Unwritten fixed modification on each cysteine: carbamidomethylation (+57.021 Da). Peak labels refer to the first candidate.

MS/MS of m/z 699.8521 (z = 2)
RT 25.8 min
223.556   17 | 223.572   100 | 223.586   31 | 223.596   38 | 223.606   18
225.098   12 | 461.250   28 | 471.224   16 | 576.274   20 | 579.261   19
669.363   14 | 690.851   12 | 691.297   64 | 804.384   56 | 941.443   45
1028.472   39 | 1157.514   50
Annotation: y5 461.250; y6 +D 576.274; y7 +D 691.297; y8 +I 804.384; y9 +H 941.443; y9++ 471.224; y10 +S 1028.472; y11 +E 1157.514; y11++ 579.261; parent-H2O++ 690.851; internal-SH 225.098
ID: KIESHIDDATGGR (prob. 99%)
PTMs: none
Chemical formula: C57H95N19O22
Calculated mass: 1397.6899 Da
Precursor error: -0.2 ppm
Bond coverage: 7 of 12
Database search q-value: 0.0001

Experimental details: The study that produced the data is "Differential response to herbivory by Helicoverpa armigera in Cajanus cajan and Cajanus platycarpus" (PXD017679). Source organism: Cajanus cajan. Conditions of this sample: material: leaf. Digested with trypsin. Mass spectrometer: Q Exactive HF.